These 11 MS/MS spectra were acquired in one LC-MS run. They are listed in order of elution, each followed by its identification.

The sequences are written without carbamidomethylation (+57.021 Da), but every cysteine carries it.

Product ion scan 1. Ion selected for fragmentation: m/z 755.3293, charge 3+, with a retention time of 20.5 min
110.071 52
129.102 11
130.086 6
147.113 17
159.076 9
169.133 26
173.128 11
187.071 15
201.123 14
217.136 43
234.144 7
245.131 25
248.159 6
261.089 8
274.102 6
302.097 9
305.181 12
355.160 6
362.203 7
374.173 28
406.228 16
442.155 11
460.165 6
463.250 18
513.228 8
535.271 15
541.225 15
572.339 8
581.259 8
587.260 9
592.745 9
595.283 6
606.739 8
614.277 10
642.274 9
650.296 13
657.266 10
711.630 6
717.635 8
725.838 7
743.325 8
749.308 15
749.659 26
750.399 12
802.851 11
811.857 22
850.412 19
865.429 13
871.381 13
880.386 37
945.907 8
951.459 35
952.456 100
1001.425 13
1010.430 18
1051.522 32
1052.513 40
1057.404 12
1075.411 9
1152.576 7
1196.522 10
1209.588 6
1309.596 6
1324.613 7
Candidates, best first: {"LMEMHGDSSSHTTTVDETGTK": "high"}
Modifications: none
Theoretical neutral mass: 2262.9733 Da
Precursor error: -3.2 ppm
Bonds covered: 16 of 20
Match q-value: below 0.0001
Residues the ladder does not order: G6-D7, T14-V15
Peak labels: [(110.071, "imm H"), (129.102, "y1-H2O"), (130.086, "y1-NH3"), (147.113, "y1"), (159.076, "int TG"), (173.128, "int TV-CO"), (201.123, "int TV"), (217.136, "a2"), (245.131, "b2"), (248.159, "y2"), (261.089, "int ME"), (305.181, "y3"), (374.173, "b3"), (406.228, "y4"), (535.271, "y5"), (595.283, "y11^2+"), (606.739, "b11^2+"), (614.277, "a5"), (642.274, "b5"), (650.296, "y6"), (657.266, "b12^2+"), (717.635, "y20^3+"), (725.838, "y14^2+"), (749.308, "b14-H2O^2+"), (749.659, "p-NH3^3+"), (802.851, "y16-H2O^2+"), (811.857, "y16^2+"), (850.412, "y8"), (871.381, "y17-H2O^2+"), (880.386, "y17^2+"), (945.907, "y18^2+"), (951.459, "y9"), (1001.425, "y19-H2O^2+"), (1010.430, "y19^2+"), (1052.513, "y10"), (1057.404, "b10-H2O"), (1075.411, "b10")]

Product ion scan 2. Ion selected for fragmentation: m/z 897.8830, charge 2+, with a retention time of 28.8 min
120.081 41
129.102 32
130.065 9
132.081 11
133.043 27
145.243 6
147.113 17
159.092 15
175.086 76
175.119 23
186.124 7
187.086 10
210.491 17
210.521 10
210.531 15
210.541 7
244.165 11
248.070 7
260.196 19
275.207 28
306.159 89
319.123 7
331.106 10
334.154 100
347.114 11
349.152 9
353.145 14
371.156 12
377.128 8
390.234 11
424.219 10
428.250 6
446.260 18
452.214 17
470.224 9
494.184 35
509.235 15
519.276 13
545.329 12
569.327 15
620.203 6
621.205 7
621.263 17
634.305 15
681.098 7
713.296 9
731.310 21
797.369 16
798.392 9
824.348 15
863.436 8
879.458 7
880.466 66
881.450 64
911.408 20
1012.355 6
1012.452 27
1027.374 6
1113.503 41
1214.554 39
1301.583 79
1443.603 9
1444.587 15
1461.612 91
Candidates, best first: {"FWCSTTTNYDEDKK": "high"}
Modifications: only the fixed ones
Theoretical neutral mass: 1793.7567 Da
Precursor error: -2.9 ppm
Bonds covered: 13 of 13
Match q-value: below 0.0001
Residues the ladder does not order: none
Peak labels: [(120.081, "imm F"), (129.102, "y1-H2O"), (133.043, "imm C(cam)"), (147.113, "y1"), (159.092, "imm W"), (248.070, "int CS"), (275.207, "y2"), (306.159, "a2"), (319.123, "int WC-CO"), (334.154, "b2"), (347.114, "int WC"), (390.234, "y3"), (494.184, "b3"), (519.276, "y4"), (634.305, "y5"), (731.310, "y12^2+"), (797.369, "y6"), (824.348, "y13^2+"), (911.408, "y7"), (1012.452, "y8"), (1113.503, "y9"), (1214.554, "y10"), (1301.583, "y11"), (1443.603, "y12-H2O"), (1444.587, "y12-NH3"), (1461.612, "y12")]

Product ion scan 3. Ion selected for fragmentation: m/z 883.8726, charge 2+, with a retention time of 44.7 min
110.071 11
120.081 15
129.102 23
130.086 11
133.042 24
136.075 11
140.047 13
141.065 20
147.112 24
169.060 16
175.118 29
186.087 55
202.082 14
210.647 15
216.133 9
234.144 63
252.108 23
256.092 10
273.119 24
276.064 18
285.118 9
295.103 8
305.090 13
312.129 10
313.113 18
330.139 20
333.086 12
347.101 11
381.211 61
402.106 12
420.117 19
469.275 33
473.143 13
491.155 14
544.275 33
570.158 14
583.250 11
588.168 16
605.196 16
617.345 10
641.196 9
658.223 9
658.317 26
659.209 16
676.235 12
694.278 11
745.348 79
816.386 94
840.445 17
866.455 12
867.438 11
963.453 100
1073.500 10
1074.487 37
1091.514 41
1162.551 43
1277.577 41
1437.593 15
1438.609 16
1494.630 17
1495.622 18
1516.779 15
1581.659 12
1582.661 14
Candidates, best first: {"ANSGCDAQFASNYFSK": "high"}
Modifications: only the fixed ones
Theoretical neutral mass: 1765.7366 Da
Precursor error: -3.4 ppm
Bonds covered: 14 of 15
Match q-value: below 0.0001
Residues the ladder does not order: A1-N2
Peak labels: [(120.081, "imm F"), (129.102, "y1-H2O"), (130.086, "y1-NH3"), (133.042, "imm C(cam)"), (136.075, "imm Y"), (147.112, "y1"), (169.060, "b2-NH3"), (186.087, "b2"), (202.082, "int NS"), (216.133, "y2-H2O"), (234.144, "y2"), (256.092, "b3-NH3"), (273.119, "b3"), (276.064, "int CD"), (305.090, "int SGC"), (312.129, "b4-H2O"), (313.113, "b4-NH3"), (330.139, "b4"), (333.086, "int GCD"), (347.101, "int CDA"), (381.211, "y3"), (420.117, "int SGCD"), (473.143, "b5-NH3"), (544.275, "y4"), (588.168, "b6-NH3"), (605.196, "b6"), (658.223, "b7-H2O"), (658.317, "y5"), (659.209, "b7-NH3"), (676.235, "b7"), (745.348, "y6"), (816.386, "y7"), (963.453, "y8"), (1073.500, "y9-H2O"), (1074.487, "y9-NH3"), (1091.514, "y9"), (1162.551, "y10"), (1277.577, "y11"), (1437.593, "y12"), (1494.630, "y13"), (1495.622, "y13 isotope"), (1581.659, "y14"), (1582.661, "y14 isotope")]

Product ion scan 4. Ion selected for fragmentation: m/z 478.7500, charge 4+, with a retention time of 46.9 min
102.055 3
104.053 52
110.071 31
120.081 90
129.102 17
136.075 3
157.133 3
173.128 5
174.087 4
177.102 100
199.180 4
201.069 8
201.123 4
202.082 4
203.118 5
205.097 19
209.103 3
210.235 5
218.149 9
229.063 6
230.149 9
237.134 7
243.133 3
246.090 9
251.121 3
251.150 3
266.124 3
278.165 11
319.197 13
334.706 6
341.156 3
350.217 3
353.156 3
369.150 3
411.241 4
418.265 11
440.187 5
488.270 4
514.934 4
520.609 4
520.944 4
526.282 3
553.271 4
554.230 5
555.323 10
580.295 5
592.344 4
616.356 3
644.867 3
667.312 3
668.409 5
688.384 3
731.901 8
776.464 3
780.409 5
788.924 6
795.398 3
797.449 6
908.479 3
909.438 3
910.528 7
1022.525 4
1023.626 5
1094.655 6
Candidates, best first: {"GFMNSSGHAILEIHVTKA": "high"}
Modifications: none
Theoretical neutral mass: 1910.9673 Da
Precursor error: +1.9 ppm
Bonds covered: 14 of 17
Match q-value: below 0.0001
Residues the ladder does not order: G1-F2, A9-I10, K17-A18
Peak labels: [(102.055, "imm E"), (104.053, "imm M"), (110.071, "imm H"), (120.081, "imm F"), (174.087, "int NS-CO"), (177.102, "a2"), (201.123, "y2-NH3"), (202.082, "int NS"), (205.097, "b2"), (209.103, "int HA"), (218.149, "y2"), (230.149, "int TK"), (237.134, "int HV"), (243.133, "int LE"), (246.090, "int MN"), (251.150, "int IH"), (266.124, "int GHA"), (278.165, "y5^2+"), (319.197, "y3"), (334.706, "y6^2+"), (350.217, "int IHV"), (353.156, "int SGHA"), (369.150, "int SSGH"), (411.241, "y11^3+"), (418.265, "y4"), (488.270, "y14^3+"), (526.282, "y15^3+"), (555.323, "y5"), (616.356, "y11^2+"), (644.867, "y12^2+"), (668.409, "y6"), (688.384, "y13^2+"), (731.901, "y14^2+"), (780.409, "y15-NH3^2+"), (788.924, "y15^2+"), (797.449, "y7"), (910.528, "y8"), (1094.655, "y10")]

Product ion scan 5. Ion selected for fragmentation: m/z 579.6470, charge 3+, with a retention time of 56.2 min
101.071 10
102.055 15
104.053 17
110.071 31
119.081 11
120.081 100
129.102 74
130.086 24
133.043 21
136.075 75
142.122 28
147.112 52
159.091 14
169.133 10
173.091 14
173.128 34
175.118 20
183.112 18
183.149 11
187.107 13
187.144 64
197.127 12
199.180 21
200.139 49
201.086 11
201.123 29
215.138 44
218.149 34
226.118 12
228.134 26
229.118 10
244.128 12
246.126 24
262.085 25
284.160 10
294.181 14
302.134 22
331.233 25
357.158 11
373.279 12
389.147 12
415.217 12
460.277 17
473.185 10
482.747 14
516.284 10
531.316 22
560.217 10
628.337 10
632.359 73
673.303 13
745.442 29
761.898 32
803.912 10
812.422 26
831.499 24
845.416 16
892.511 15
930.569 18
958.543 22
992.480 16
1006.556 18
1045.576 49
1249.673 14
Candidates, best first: {"ITCLDKNFLTAELAK": "high"}
Modifications: only the fixed ones
Theoretical neutral mass: 1735.9179 Da
Precursor error: +0.8 ppm
Bonds covered: 12 of 14
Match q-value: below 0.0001
Residues the ladder does not order: C3-L4, D5-K6
Peak labels: [(102.055, "imm E"), (120.081, "imm F"), (129.102, "y1-H2O"), (130.086, "y1-NH3"), (133.043, "imm C(cam)"), (147.112, "y1"), (173.091, "int TA"), (187.144, "a2"), (197.127, "b2-H2O"), (200.139, "y2-H2O"), (201.086, "int AE"), (201.123, "y2-NH3"), (215.138, "b2"), (218.149, "y2"), (229.118, "int LD"), (244.128, "int DK"), (262.085, "int TC"), (302.134, "int TAE"), (331.233, "y3"), (357.158, "b3-H2O"), (389.147, "int CLD"), (415.217, "int LTAE"), (460.277, "y4"), (531.316, "y5"), (632.359, "y6"), (745.442, "y7"), (761.898, "y13^2+"), (803.912, "y14-NH3^2+"), (812.422, "y14^2+"), (845.416, "b7"), (892.511, "y8"), (992.480, "b8"), (1006.556, "y9"), (1249.673, "y11")]
Further peaks fit a co-eluting peptide: ISDDELIIIK, charge 2, m/z 579.83; its peaks: y3 373.279, b5 560.217, b6 673.303, y8 958.543, y9 1045.576

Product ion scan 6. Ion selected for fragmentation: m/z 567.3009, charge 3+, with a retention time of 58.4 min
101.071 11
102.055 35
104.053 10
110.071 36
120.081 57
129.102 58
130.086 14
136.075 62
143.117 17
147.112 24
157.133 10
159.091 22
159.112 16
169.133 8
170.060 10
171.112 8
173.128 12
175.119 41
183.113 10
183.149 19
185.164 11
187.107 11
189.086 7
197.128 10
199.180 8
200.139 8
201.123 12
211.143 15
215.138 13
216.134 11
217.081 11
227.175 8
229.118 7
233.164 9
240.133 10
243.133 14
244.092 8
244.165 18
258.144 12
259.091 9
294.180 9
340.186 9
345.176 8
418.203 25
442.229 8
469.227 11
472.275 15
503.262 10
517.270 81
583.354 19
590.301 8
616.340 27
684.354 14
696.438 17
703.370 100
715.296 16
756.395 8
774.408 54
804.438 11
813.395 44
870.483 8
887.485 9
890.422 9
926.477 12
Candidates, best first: {"SKEPLEELASVVNER": "high"}
Modifications: none
Theoretical neutral mass: 1698.8788 Da
Precursor error: +1.2 ppm
Bonds covered: 11 of 14
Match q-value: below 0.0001
Residues the ladder does not order: S1-K2, L5-E6, N13-E14
Peak labels: [(102.055, "imm E"), (175.119, "y1"), (216.134, "b2"), (240.133, "int ASV-H2O"), (258.144, "int ASV"), (340.186, "int EPL"), (345.176, "b3"), (418.203, "y3"), (442.229, "b4"), (469.227, "int EPLE"), (517.270, "y4"), (616.340, "y5"), (684.354, "b6"), (703.370, "y6"), (756.395, "y7-H2O"), (774.408, "y7"), (813.395, "b7"), (887.485, "y8"), (926.477, "b8")]

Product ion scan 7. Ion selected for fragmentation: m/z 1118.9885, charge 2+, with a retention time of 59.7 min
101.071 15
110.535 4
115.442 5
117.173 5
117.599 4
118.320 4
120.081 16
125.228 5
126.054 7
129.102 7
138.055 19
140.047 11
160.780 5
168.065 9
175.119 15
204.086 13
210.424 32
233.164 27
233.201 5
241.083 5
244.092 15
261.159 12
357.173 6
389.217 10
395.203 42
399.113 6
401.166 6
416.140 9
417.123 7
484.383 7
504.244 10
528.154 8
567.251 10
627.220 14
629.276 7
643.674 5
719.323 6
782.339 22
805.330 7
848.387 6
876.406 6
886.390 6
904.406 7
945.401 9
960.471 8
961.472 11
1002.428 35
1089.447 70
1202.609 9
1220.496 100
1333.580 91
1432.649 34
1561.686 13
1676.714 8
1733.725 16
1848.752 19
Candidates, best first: {"FLQDGDEVIMSGYSQGDGYR": "fairly high"}
Modifications: none
Theoretical neutral mass: 2235.9743 Da
Precursor error: -5.3 ppm
Bonds covered: 15 of 19
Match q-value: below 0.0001
Residues the ladder does not order: F1-L2, S14-Q15, G16-D17, G18-Y19
Peak labels: [(101.071, "imm Q"), (120.081, "imm F"), (175.119, "y1"), (233.164, "a2"), (244.092, "int QD"), (261.159, "b2"), (357.173, "int LQD"), (389.217, "b3"), (395.203, "y3"), (401.166, "int GDEV"), (416.140, "int QDGD"), (417.123, "int DGDE"), (504.244, "b4"), (567.251, "y5"), (782.339, "y7"), (805.330, "b7"), (876.406, "a8"), (886.390, "b8-H2O"), (904.406, "b8"), (945.401, "y8"), (1002.428, "y9"), (1089.447, "y10"), (1220.496, "y11"), (1333.580, "y12"), (1432.649, "y13"), (1561.686, "y14"), (1676.714, "y15"), (1733.725, "y16"), (1848.752, "y17")]

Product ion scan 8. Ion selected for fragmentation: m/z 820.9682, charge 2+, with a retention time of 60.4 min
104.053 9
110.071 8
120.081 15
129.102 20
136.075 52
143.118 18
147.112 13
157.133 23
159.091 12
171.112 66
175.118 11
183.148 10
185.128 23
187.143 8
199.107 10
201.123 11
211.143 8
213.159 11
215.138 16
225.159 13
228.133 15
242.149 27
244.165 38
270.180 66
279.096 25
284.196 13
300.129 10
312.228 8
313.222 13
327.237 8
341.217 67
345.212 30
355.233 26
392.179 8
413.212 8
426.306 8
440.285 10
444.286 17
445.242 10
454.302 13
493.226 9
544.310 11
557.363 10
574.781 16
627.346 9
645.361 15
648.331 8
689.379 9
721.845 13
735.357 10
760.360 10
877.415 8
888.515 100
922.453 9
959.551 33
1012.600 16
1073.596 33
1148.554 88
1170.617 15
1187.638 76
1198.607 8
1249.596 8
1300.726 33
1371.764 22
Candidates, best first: {"VAVAINNAPSFIVTPK": "high"}
Modifications: none
Theoretical neutral mass: 1639.9297 Da
Precursor error: -4.8 ppm
Bonds covered: 11 of 15
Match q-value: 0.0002
Residues the ladder does not order: V1-A2, P9-F11, I12-V13
Peak labels: [(120.081, "imm F"), (129.102, "y1-H2O"), (143.118, "a2"), (147.112, "y1"), (157.133, "int AI-CO"), (171.112, "b2"), (185.128, "int AI"), (199.107, "int TP"), (201.123, "int VT"), (213.159, "int IV"), (228.133, "int IN"), (242.149, "int AVA"), (244.165, "y2"), (270.180, "b3"), (284.196, "int VAI"), (300.129, "int NNA"), (313.222, "a4"), (341.217, "b4"), (345.212, "y3"), (355.233, "int AVAI"), (413.212, "int AINN"), (426.306, "a5"), (445.242, "int PSFI"), (454.302, "b5"), (544.310, "int PSFIV"), (557.363, "y5"), (645.361, "int PSFIVT"), (888.515, "y8"), (959.551, "y9"), (1073.596, "y10"), (1170.617, "y11-NH3"), (1187.638, "y11"), (1300.726, "y12"), (1371.764, "y13")]

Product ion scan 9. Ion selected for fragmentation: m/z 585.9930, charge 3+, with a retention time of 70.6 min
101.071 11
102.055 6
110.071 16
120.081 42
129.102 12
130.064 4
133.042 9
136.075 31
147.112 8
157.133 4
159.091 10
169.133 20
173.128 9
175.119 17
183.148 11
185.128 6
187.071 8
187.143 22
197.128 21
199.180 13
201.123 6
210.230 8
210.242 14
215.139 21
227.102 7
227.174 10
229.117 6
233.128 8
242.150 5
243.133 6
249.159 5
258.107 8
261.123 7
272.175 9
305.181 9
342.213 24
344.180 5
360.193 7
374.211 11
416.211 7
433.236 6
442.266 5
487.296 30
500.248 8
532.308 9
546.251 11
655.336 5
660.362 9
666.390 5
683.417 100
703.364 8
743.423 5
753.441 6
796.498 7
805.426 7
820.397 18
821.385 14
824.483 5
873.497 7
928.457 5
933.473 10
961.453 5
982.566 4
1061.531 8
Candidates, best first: {"TLEPYVADALPVIAQR": "high"}
Modifications: none
Theoretical neutral mass: 1754.9567 Da
Precursor error: +0.3 ppm
Bonds covered: 9 of 15
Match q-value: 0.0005
Residues the ladder does not order: T1-L2, P4-V6, D8-A9, P11-V12, A14-Q15
Peak labels: [(101.071, "imm Q"), (102.055, "imm E"), (136.075, "imm Y"), (157.133, "int AL-CO"), (175.119, "y1"), (185.128, "int AL"), (187.071, "int AD"), (187.143, "a2"), (197.128, "b2-H2O"), (215.139, "b2"), (227.102, "int EP"), (233.128, "int PY-CO"), (243.133, "int LE"), (258.107, "int ADA"), (261.123, "int PY"), (342.213, "y6^2+"), (344.180, "b3"), (360.193, "int PYV"), (374.211, "y3"), (487.296, "y4"), (546.251, "int PYVAD"), (666.390, "y6-NH3"), (683.417, "y6"), (703.364, "b6"), (796.498, "y7"), (982.566, "y9")]

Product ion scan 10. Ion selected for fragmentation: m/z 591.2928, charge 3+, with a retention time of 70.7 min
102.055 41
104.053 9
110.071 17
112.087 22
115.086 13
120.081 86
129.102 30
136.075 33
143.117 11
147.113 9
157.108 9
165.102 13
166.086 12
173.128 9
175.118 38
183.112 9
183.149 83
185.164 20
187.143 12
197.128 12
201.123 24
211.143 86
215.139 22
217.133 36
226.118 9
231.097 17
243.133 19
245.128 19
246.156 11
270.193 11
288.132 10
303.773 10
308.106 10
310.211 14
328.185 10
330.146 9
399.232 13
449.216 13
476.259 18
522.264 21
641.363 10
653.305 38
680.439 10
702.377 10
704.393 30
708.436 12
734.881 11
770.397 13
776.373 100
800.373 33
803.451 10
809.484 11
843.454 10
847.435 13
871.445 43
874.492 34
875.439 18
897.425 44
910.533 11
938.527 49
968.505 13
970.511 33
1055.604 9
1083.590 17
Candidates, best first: {"MRPLYDVPFMFEAR": "high"}
Modifications: none
Theoretical neutral mass: 1770.8586 Da
Precursor error: -1.1 ppm
Bonds covered: 7 of 13
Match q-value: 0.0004
Residues the ladder does not order: M1-D6, F11-E12
Peak labels: [(102.055, "imm E"), (104.053, "imm M"), (112.087, "imm R-NH3"), (120.081, "imm F"), (136.075, "imm Y"), (157.108, "y1-H2O"), (175.118, "y1"), (246.156, "y2"), (449.216, "y7^2+"), (522.264, "y4"), (653.305, "y5"), (776.373, "b6"), (800.373, "y6"), (875.439, "b7"), (897.425, "y7")]

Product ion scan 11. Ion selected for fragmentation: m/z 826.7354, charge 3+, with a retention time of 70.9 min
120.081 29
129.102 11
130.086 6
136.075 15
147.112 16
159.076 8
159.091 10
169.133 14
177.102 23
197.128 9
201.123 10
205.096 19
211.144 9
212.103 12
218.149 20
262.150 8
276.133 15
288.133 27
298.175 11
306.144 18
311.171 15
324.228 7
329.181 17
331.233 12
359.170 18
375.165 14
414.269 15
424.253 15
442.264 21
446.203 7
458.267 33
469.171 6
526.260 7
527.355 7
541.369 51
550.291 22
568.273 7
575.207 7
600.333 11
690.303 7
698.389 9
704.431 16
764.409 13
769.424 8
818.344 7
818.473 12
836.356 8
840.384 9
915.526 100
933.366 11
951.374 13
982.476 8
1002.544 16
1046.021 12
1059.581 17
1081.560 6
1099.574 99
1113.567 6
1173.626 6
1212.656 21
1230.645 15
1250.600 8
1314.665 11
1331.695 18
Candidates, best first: {"GFTASEGWDPVTGNGSPNYPLLAK": "high"}
Modifications: none
Theoretical neutral mass: 2477.1863 Da
Precursor error: -0.8 ppm
Bonds covered: 15 of 23
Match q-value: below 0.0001
Residues the ladder does not order: G1-F2, A4-W8, P10-V11, G15-S16, P20-L21
Peak labels: [(120.081, "imm F"), (129.102, "y1-H2O"), (130.086, "y1-NH3"), (136.075, "imm Y"), (147.112, "y1"), (159.076, "int AS"), (159.091, "imm W"), (169.133, "int PV-CO"), (177.102, "a2"), (197.128, "int PV"), (201.123, "y2-NH3"), (205.096, "b2"), (211.144, "int PL"), (212.103, "int PN"), (218.149, "y2"), (288.133, "b3-H2O"), (298.175, "int PVT"), (306.144, "b3"), (324.228, "int PLL"), (331.233, "y3"), (359.170, "b4-H2O"), (375.165, "int PNY"), (446.203, "b5-H2O"), (458.267, "y8^2+"), (526.260, "int PVTGNG"), (541.369, "y5"), (698.389, "int PNYPLL"), (704.431, "y6"), (764.409, "y15^2+"), (818.344, "b8-H2O"), (818.473, "y7"), (836.356, "b8"), (915.526, "y8"), (933.366, "b9-H2O"), (951.374, "b9"), (1059.581, "y10"), (1173.626, "y11"), (1230.645, "y12"), (1314.665, "y13-NH3"), (1331.695, "y13")]

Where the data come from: Sample origin: Actinia fragacea. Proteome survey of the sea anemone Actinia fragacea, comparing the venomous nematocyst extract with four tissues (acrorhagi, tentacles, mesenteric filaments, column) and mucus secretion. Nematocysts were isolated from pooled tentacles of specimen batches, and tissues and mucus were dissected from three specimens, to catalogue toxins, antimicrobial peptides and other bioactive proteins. The protease used was trypsin. Analysis was carried out on Q Exactive HF.